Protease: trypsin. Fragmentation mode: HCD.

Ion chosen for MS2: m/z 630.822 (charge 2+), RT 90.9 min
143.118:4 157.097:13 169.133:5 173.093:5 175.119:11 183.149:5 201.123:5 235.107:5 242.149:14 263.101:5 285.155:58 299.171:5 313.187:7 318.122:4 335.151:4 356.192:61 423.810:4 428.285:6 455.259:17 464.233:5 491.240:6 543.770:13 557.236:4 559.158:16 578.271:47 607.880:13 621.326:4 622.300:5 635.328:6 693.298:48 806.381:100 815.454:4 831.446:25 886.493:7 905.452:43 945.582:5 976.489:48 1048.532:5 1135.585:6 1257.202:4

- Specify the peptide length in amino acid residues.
  11 residues.

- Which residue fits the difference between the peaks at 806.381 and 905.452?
  Spacing 99.071 -> valine (V), residue mass 99.068.

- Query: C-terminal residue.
  Residue: arginine (R).

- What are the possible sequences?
  (carb)-IQAVIDSGVC(cam)R, almost certain

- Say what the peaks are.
  y(1) (175.119), y(2) (335.151), y(4) (491.240), y(5) (578.271), y(6) (693.298), y(7) (806.381), y(8) (905.452), y(9) (976.489), b(1) (157.097), b(2) (285.155), b(3) (356.192), b(4) (455.259), y(2)-NH3 (318.122), y(10)-H2O^2+ (543.770), internal QAV (299.171)

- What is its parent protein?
  Importin subunit alpha-6 (KPNA5, O15131), residues 290 to 300 (shared; other genes: 1).

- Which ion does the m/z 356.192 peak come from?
  The peak at m/z 356.192 belongs to b(3), i.e. the first 3 residues (IQA), charge 1+.

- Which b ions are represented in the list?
  b1, b2, b3 and b4.

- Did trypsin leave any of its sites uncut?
  No.